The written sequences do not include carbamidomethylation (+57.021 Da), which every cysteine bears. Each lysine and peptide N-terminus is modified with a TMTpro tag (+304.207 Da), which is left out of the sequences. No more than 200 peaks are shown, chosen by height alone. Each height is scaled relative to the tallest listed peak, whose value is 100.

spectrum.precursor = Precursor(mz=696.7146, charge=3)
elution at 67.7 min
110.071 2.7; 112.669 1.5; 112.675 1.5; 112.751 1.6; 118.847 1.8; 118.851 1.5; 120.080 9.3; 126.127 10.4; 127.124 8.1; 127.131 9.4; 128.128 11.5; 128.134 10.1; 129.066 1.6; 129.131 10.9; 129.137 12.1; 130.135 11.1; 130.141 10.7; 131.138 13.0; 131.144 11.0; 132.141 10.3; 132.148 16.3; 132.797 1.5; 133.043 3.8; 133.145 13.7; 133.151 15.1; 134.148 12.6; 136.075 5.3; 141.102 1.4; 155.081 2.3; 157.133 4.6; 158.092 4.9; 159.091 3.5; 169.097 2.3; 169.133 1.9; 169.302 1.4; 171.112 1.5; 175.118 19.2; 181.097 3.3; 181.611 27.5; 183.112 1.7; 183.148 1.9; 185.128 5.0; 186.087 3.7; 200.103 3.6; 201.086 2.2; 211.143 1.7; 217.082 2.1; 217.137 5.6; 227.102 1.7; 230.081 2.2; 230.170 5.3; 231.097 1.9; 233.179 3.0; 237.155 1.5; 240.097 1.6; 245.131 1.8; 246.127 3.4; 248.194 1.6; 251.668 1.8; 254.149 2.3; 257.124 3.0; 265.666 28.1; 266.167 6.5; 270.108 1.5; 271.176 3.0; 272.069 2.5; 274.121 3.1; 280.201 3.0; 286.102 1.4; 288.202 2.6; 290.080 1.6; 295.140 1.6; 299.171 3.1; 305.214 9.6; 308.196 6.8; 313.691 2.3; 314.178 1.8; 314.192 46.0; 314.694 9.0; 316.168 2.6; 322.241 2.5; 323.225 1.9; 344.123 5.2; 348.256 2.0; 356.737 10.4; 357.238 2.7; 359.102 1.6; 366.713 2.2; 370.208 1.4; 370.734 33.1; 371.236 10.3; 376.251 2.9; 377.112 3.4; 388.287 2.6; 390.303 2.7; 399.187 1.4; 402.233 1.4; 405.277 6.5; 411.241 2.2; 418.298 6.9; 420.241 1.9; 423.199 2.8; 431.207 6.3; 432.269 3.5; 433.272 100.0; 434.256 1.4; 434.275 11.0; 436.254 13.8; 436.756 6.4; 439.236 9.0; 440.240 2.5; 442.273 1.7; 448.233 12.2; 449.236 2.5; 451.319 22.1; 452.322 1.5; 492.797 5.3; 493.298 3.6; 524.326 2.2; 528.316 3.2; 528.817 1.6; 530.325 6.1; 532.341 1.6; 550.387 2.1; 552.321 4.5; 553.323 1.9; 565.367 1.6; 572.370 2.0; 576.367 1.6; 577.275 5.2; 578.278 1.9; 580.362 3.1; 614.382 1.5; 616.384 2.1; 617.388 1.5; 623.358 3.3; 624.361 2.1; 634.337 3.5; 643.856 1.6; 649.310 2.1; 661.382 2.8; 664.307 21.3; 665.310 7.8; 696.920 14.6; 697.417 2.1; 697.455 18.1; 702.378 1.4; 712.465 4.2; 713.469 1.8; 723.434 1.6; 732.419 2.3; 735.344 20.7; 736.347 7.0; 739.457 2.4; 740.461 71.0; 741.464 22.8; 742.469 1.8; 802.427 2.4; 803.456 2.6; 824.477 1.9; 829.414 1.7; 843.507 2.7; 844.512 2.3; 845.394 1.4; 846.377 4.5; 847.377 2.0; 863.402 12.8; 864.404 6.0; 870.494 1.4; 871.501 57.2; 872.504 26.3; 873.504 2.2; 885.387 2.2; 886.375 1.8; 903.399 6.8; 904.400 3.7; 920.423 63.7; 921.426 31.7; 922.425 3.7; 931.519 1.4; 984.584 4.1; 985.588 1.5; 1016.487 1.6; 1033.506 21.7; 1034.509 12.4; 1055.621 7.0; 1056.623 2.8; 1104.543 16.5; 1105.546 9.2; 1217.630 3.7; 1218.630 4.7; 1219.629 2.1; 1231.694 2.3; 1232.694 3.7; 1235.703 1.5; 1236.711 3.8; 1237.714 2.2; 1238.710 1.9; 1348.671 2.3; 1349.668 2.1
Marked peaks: 175.118 y1 +R, 288.202 y2 +L, 448.233 y3 +C, 577.275 y4 +E, 664.307 y5 +S, 735.344 y6 +A, 863.402 y7 +Q, 920.423 y8 +G, 1033.506 y9 +L, 1104.543 y10 +A, 1217.630 y11 +L, 1348.671 y12 +M, 433.272 b1 +Q, 530.325 b2 +P, 740.461 b4 +PL, 871.501 b5 +M, 984.584 b6 +L, 1055.621 b7 +A, 158.092 y1-NH3, 271.176 y2-NH3, 431.207 y3-NH3, 845.394 y7-H2O, 846.377 y7-NH3, 423.199 y7-H2O++, 903.399 y8-NH3, 1016.487 y9-NH3, 723.434 b4-NH3, 405.277 a1, 712.465 a4, 843.507 a5, 157.133 int LA-CO, 171.112 int LG, 183.148 int PL-CO, 185.128 int LA, 186.087 int GQ, 200.103 int QA, 211.143 int PL, 217.082 int SE, 217.137 int LM-CO, 245.131 int LM, 246.127 int CL-CO, 257.124 int GQA, 272.069 int EC-H2O, 274.121 int CL, 290.080 int EC, 299.171 int LGQ, 308.196 int PPL, 316.168 int MLA, 359.102 int SEC-H2O, 370.208 int ALGQ, 377.112 int SEC, 439.236 int PPLM, 552.321 int PPLML, 623.358 int PPLMLA, 133.043 Imm-C(cam), 305.214 cleaved tag, 126.127 reporter ion, 127.124 reporter ion, 127.131 reporter ion, 128.128 reporter ion, 128.134 reporter ion, 129.131 reporter ion, 129.137 reporter ion, 130.135 reporter ion, 130.141 reporter ion, 131.138 reporter ion, 131.144 reporter ion, 132.141 reporter ion, 132.148 reporter ion, 133.145 reporter ion, 133.151 reporter ion, 134.148 reporter ion, 434.275 b1 13C, 440.240 int PPLM 13C, 449.236 y3 13C, 553.323 int PPLML 13C, 578.278 y4 13C, 624.361 int PPLMLA 13C, 665.310 y5 13C, 713.469 a4 13C, 736.347 y6 13C, 741.464 b4 13C, 742.469 b4 13C2, 844.512 a5 13C, 847.377 y7-NH3 13C, 864.404 y7 13C, 872.504 b5 13C, 873.504 b5 13C2, 904.400 y8-NH3 13C, 921.426 y8 13C, 922.425 y8 13C2, 985.588 b6 13C, 1034.509 y9 13C, 1056.623 b7 13C, 1105.546 y10 13C, 1218.630 y11 13C, 1219.629 y11 13C2, 1349.668 y12 13C
Leading candidate: QPPLMLALGQASECLR [99%]
Modified residues: only the fixed ones
Precursor error: +1.3 ppm
Bonds covered: 14 of 15
Source protein: Ran-binding protein 10 (RANBP10, Q6VN20)
Organism: Homo sapiens
Measured neutral mass: 2087.122 Da
Order taken from the database: P3-L4

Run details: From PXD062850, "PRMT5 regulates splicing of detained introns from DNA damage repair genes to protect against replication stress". organism=Homo sapiens. The study asks why Merkel cell carcinoma cells are sensitive to PRMT5 inhibition. Cells were treated with a PRMT5 inhibitor for 4, 8 or 12 days and profiled by multiplexed TMT proteomics, alongside CRISPR screening and transcriptome analysis of detained intron splicing. The proteins underwent trypsin digestion. The measurements used Orbitrap Eclipse as the mass spectrometer and HCD for fragmentation.